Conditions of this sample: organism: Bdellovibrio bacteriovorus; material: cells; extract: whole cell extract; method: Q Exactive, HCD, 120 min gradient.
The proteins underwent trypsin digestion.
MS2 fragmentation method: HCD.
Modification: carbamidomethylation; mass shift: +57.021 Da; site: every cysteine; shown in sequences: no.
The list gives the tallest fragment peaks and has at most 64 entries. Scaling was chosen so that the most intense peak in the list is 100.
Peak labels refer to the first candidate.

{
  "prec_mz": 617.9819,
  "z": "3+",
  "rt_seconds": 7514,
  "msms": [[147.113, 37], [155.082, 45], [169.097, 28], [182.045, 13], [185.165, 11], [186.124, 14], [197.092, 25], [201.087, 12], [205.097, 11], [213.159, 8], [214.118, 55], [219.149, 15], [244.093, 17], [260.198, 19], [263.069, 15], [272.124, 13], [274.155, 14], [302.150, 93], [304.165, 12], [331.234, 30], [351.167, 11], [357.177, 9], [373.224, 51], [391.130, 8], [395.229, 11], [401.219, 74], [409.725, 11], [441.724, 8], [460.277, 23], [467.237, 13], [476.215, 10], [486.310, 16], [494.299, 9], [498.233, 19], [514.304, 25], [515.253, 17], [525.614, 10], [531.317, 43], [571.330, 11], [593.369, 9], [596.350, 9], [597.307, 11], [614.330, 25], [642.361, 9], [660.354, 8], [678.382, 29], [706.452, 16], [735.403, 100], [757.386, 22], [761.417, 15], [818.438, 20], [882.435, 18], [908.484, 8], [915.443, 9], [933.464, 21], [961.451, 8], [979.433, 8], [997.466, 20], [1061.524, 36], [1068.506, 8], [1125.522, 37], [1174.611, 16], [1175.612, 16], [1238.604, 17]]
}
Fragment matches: 147.113 is y1 +K, 260.198 is y2 +I, 331.234 is y3 +A, 460.277 is y4 +E, 531.317 is y5 +A, 678.382 is y6 +F, 735.403 is y7 +G, 882.435 is y8 +M[Oxidation], 441.724 is y8(2+), 997.466 is y9 +D, 1068.506 is y10 +A, 1125.522 is y11 +G, 1238.604 is y12 +L, 214.118 is b2 +VN, 614.330 is b6, 818.438 is y8-CH4SO, 409.725 is y8-CH4SO(2+), 933.464 is y9-CH4SO, 1061.524 is y11-CH4SO, 1174.611 is y12-CH4SO, 197.092 is b2-NH3, 351.167 is b4-NH3, 498.233 is b5-NH3, 597.307 is b6-NH3, 186.124 is a2, 155.082 is internal PG, 185.165 is internal VL-CO, 201.087 is internal AE, 205.097 is internal GF, 213.159 is internal VL, 244.093 is internal GAD, 263.069 is internal DM[Oxidation], 272.124 is internal AEA, 302.150 is internal PGF, 304.165 is internal GFV, 357.177 is internal LGAD, 391.130 is internal GADM[Oxidation], 401.219 is internal PGFV, 514.304 is internal PGFVL, 1175.612 is y12-CH4SO 13C
Top candidate: VNPGFVLGADM[Oxidation]GFAEAIK 0.99
PTMs: oxidation on M11
Formula: C84H130N20O25S
Protein match: Molybdopterin oxidoreductase (B9G79_10835, A0A1Z3N9A3)
Protein positions: 454-471
Species: Bdellovibrio bacteriovorus